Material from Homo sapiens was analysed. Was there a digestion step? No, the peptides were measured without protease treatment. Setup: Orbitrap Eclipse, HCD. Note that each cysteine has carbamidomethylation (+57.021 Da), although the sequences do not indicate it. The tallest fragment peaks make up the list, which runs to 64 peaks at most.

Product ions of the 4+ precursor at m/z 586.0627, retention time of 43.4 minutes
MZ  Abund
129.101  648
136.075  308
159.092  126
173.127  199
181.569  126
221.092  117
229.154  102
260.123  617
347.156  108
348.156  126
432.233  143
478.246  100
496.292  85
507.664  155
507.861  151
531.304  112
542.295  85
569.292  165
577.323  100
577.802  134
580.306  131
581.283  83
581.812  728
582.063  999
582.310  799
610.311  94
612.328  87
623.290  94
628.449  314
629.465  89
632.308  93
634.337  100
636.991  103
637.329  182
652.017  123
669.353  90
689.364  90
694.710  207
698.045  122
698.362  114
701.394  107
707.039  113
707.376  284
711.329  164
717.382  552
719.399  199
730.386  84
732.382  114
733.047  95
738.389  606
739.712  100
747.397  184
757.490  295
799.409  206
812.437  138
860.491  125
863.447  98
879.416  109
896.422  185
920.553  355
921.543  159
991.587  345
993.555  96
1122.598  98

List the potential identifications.
KMEVKKCVDTMAYEKRVLI - near certain

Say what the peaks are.
mz,ion
582.06,precursor-NH3 4+ M+1
582.31,precursor-NH3 4+ M+2
581.81,precursor-NH3 4+
738.39,y18 3+
920.55,y7
991.59,y8
628.45,y5
136.08,Y immonium
757.49,y6
694.71,y17 3+
799.41,y13 2+
719.40,y12 2+
863.45,y14 2+
610.31,b10 2+
496.29,y8 2+

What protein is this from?
Secretoglobin family 1D member 1 (SCGB1D1, O95968), residues 59 to 77.

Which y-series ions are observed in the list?
y5, y6, y7, y8, y12, y13, y14, y17 and y18.